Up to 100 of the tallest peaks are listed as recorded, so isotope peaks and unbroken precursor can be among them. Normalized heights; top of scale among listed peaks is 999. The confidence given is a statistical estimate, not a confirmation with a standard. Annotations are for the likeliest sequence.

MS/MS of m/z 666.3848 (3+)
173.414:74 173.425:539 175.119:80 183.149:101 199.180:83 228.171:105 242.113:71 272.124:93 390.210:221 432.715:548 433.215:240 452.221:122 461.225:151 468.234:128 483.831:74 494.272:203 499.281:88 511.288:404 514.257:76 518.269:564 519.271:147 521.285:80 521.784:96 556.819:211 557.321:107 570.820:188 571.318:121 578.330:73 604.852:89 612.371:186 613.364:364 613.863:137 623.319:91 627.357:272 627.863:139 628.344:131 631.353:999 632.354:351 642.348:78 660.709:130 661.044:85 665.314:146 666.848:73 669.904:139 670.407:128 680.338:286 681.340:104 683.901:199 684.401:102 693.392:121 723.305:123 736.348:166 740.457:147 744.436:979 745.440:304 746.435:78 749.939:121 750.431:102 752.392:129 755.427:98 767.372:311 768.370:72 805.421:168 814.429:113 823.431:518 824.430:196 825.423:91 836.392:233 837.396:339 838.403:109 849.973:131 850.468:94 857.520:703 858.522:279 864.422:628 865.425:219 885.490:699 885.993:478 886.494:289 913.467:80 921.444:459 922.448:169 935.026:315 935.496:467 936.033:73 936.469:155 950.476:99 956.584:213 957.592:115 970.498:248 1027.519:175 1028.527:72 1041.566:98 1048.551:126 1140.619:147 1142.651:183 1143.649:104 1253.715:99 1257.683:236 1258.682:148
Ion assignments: 175.119 y1, 390.210 y3, 518.269 y4, 631.353 y5, 744.436 y6, 857.520 y7, 956.584 y8, 1142.651 y10, 1257.683 y11, 693.392 y12++, 749.939 y13++, 849.973 y15++, 885.490 y16++, 935.026 y17++, 228.171 b2, 499.281 b5, 612.371 b6, 1041.566 b10, 521.285 b10++, 1140.619 b11, 570.820 b11++, 1253.715 b12, 627.357 b12++, 683.901 b13++, 660.709 precursor-NH3+++, 272.124 internal AAE, 519.271 y4 isotope, 521.784 b10++ isotope, 571.318 b11++ isotope, 627.863 b12++ isotope, 632.354 y5 isotope, 661.044 precursor-NH3+++ isotope, 684.401 b13++ isotope, 745.440 y6 isotope, 850.468 y15++ isotope, 858.522 y7 isotope, 885.993 y16++ isotope, 886.494 y16++ 2nd isotope, 957.592 y8 isotope, 1143.649 y10 isotope, 1258.682 y11 isotope
Best match: KVAAELKDGEVLLLQNTR
Posterior probability: 0.99
Formula: C87H153N25O28; Monoisotopic mass: 1996.1317 Da; Precursor mass error: +0.4 ppm; Explained intensity: 48%; Backbone bonds with an ion: 14 of 17; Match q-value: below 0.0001; Neutral mass: 1996.133 Da

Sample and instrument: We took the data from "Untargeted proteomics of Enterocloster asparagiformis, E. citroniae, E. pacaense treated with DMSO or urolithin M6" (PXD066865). Proteolytic enzyme: trypsin. Tandem mass spectra were obtained on Orbitrap Fusion.